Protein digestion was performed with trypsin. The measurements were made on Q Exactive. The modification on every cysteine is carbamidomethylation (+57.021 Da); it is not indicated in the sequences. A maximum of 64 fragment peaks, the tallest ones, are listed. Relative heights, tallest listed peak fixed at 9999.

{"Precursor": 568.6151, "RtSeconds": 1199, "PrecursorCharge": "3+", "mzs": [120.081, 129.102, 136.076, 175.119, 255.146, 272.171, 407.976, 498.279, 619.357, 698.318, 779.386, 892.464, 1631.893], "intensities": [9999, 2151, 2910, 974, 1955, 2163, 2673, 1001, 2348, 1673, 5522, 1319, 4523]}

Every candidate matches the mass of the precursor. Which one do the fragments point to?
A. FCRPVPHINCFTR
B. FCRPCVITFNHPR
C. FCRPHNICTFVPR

FCRPHNICTFVPR, labeled C. Matches among the b and y ions: 1 for A, 2 for B and 6 for C.

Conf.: 0.99
Peak assignments: y1 +R 175.119; y2 +P 272.171; y5 +TFV 619.357; y6 +C 779.386; y7 +I 892.464; b5 698.318; y2-NH3 255.146; Imm-F 120.081